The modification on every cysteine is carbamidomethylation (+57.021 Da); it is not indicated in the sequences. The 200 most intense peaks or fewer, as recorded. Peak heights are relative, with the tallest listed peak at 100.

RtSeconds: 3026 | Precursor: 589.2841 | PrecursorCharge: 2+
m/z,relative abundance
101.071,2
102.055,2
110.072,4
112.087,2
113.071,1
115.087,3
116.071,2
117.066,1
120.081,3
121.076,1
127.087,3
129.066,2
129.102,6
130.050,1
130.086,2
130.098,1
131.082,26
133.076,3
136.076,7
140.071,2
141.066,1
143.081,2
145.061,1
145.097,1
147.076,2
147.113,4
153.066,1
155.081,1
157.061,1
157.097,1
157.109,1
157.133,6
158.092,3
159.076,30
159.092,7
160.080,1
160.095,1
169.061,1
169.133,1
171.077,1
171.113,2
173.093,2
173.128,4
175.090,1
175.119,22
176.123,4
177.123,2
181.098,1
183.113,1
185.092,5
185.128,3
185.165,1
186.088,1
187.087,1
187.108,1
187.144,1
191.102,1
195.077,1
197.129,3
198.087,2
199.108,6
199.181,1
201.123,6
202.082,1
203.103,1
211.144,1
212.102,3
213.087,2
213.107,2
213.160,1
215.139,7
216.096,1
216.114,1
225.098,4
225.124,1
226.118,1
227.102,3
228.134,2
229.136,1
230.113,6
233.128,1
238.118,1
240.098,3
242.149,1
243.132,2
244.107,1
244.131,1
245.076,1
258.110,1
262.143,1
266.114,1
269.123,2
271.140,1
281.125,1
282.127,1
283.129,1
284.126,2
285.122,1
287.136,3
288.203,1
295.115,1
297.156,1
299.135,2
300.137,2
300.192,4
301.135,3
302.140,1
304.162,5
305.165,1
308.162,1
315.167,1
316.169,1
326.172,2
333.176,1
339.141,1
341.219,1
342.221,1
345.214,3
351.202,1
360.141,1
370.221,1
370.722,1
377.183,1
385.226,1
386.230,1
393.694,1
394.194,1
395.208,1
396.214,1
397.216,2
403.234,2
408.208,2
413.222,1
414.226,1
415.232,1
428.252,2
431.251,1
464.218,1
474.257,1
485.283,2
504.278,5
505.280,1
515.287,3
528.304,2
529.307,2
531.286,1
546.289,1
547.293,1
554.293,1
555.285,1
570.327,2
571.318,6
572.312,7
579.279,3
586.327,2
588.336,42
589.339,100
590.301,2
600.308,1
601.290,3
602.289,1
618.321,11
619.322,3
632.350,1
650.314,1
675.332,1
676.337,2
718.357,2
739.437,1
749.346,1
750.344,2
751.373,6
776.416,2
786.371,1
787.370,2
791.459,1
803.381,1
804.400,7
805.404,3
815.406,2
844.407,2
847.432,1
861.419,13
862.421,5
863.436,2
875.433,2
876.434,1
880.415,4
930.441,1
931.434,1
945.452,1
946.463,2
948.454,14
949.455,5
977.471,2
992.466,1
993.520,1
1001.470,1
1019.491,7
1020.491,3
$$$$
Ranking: {"SAASGWNTVER": "99%"}
Modified residues: none; Molecular formula: C49H76N16O18; Calculated monoisotopic mass: 1176.5523 Da; Precursor error: +1.1 ppm; Explained intensity: 37%; Cleavages seen: 9 of 10; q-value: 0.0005; Neutral mass: 1176.554 Da
Identified fragments: 102.06 immonium E | 112.09 immonium R-17 | 115.09 AA-28 internal | 117.07 SG-28 internal | 131.08 a(2) | 141.07 b(2)-18 | 143.08 AA internal | 145.06 SG internal | 157.11 y(1)-18 | 158.09 y(1)-17 | 159.08 b(2) | 159.09 immonium W | 160.08 b(2) isotope | 160.10 immonium W isotope | 173.13 TV-28 internal | 175.12 y(1) | 176.12 y(1) isotope | 183.11 TV-18 internal | 198.09 NT-18 internal | 201.12 TV internal | 212.10 b(3)-18 | 216.10 NT internal | 216.11 GW-28 internal | 230.11 b(3) | 244.11 GW internal | 287.14 y(2)-17 | 297.16 NTV-18 internal | 299.14 b(4)-18 | 304.16 y(2) | 305.17 y(2) isotope | 315.17 NTV internal | 393.69 y(6)-18^2 | 394.19 y(6)-17^2 | 403.23 y(3) | 504.28 y(4) | 505.28 y(4) isotope | 600.31 y(5)-18 | 601.29 y(5)-17 | 602.29 y(5)-17 isotope | 618.32 y(5) | 619.32 y(5) isotope | 787.37 y(6)-17 | 804.40 y(6) | 805.40 y(6) isotope | 861.42 y(7) | 862.42 y(7) isotope | 930.44 y(8)-18 | 931.43 y(8)-17 | 948.45 y(8) | 949.46 y(8) isotope | 1019.49 y(9) | 1020.49 y(9) isotope

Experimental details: Species: Arabidopsis thaliana. Experimental condition: genotype: FER-GFP transgenic; treatment: FER-GFP pull-down. enzyme=trypsin. Precursors were fragmented using HCD; instrument: Q Exactive Plus.